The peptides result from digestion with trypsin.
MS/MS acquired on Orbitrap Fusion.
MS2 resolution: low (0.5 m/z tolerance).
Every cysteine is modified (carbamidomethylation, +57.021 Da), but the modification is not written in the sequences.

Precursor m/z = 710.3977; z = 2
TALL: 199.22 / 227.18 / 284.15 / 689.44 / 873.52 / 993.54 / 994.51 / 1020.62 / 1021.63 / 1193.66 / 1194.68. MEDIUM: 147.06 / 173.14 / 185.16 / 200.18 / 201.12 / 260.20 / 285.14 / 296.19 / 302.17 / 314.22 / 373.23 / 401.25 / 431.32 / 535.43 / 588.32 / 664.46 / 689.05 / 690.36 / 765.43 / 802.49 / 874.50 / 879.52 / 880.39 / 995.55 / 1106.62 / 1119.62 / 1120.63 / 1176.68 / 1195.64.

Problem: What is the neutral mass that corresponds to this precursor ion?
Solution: 1418.781 Da, found by subtracting 1.00728 from the m/z and multiplying the difference by 2.

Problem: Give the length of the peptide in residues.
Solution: It contains 12 residues.

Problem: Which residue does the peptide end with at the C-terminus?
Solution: K, lysine.

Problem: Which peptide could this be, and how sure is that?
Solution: IISINNTEQFLK
Est. probability: 99%

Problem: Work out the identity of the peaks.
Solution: 147.06 (y1), 260.20 (y2), 535.43 (y4), 664.46 (y5), 765.43 (y6), 879.52 (y7), 993.54 (y8), 1106.62 (y9), 1193.66 (y10), 227.18 (b2), 314.22 (b3), 431.32 (y7-18^2+), 1176.68 (y10-17), 588.32 (y10-18^2+), 296.19 (b3-18), 199.22 (a2), 880.39 (y7 isotope), 994.51 (y8 isotope), 1194.68 (y10 isotope)

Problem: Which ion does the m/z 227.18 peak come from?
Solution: The ion at m/z 227.18 is b2, corresponding to the first 2 residues (II), charge 1+.